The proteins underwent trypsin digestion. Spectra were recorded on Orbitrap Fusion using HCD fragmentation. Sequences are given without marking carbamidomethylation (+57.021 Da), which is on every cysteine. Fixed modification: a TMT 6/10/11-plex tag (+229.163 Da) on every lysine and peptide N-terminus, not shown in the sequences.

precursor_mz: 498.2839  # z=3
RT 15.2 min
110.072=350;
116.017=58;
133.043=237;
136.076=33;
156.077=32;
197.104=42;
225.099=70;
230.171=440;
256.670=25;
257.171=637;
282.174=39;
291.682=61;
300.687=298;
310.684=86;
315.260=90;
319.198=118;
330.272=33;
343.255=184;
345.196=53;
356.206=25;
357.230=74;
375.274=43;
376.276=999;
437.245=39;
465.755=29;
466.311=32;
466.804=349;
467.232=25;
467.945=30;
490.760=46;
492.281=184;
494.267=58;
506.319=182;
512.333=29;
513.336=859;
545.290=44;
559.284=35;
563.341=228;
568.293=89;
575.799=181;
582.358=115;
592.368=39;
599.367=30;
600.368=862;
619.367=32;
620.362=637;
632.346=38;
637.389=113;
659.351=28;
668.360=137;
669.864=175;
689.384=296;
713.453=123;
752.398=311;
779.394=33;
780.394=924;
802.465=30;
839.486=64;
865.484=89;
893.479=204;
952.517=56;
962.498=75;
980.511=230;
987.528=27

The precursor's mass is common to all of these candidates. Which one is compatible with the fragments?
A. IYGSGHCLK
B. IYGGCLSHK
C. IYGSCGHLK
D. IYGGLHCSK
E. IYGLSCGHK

Answer: B
Counting the matched b and y ions gives 9 for A, 20 for B, 9 for C, 11 for D and 12 for E.

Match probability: 0.99
Fragment assignments:
- 376.276: y(1)
- 780.394: b(5)
- 600.368: y(3)
- 513.336: y(2)
- 620.362: b(4)
- 257.171: y(2)++
- 230.171: cleaved tag
- 110.072: imm H
- 752.398: a(5)
- 300.687: y(3)++
- 133.043: imm C(cam)
- 980.511: b(7)
- 563.341: b(3)
- 893.479: b(6)
- 343.255: b(1)
- 492.281: p-H2O+++
- 506.319: b(2)
- 575.799: y(8)++
- 713.453: y(4)
- 582.358: y(3)-H2O
- 315.260: a(1)
- 865.484: a(6)
- 962.498: b(7)-H2O
- 357.230: y(4)++
- 225.099: SH internal
- 291.682: y(3)-H2O++
- 494.267: y(7)++
- 952.517: a(7)
- 197.104: SH-CO internal
- 437.245: y(5)++
- 592.368: a(4)
- 559.284: b(8)++
- 136.076: imm Y
- 465.755: y(6)++
- 987.528: y(7)